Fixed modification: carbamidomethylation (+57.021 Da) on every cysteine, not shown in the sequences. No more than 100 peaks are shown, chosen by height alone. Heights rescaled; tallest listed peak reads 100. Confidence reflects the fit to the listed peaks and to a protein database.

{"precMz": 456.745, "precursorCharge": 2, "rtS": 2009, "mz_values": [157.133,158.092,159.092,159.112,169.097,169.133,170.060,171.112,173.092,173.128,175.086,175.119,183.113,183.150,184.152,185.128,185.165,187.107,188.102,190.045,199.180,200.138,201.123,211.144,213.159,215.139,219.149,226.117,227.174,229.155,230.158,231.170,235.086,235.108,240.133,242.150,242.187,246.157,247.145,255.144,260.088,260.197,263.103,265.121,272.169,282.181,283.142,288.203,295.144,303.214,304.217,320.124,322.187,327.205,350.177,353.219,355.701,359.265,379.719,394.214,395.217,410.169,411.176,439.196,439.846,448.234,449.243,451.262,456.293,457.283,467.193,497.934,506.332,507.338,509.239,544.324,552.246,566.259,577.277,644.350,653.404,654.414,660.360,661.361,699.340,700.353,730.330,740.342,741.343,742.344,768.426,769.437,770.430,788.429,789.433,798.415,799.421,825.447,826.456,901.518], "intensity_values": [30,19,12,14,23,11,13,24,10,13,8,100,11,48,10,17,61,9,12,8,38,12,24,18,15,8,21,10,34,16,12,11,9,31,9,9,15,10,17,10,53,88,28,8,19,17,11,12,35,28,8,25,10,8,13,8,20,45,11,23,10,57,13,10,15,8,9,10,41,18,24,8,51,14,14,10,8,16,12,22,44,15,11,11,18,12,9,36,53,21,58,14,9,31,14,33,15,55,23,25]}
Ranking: {"SGDFFVLK": "99%"}
PTMs: none
Explained intensity: 29%
Backbone bonds with an ion: 6 of 7
Order not shown by the fragments: L7-K8
Explained peaks:
- y2-H2O, 242.187
- b3, 260.088
- y2, 260.197
- internal-GDF, 320.124
- y5++, 327.205
- y3, 359.265
- internal-FFV, 394.214
- internal-FFV isotope, 395.217
- internal-DFF, 410.169
- internal-DFF isotope, 411.176
- p-NH3++, 448.234
- internal-GDFF, 467.193
- y4, 506.332
- y4 isotope, 507.338
- internal-DFFV, 509.239
- y5, 653.404
- y6, 768.426
- y7, 825.447
- y7 isotope, 826.456

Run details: The analysed material came from Nicotiana benthamiana. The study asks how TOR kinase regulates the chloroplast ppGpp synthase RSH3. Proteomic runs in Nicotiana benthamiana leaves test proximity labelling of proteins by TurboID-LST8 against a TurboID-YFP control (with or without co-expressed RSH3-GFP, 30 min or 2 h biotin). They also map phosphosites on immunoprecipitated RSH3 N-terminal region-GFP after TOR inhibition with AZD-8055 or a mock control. Sample details: material: leaf; treatment: biotin labelling; time: 2 h; extract: streptavidin enrichment of biotinylated proteins. The proteins underwent trypsin digestion. Note that the data were acquired on Q Exactive with HCD fragmentation.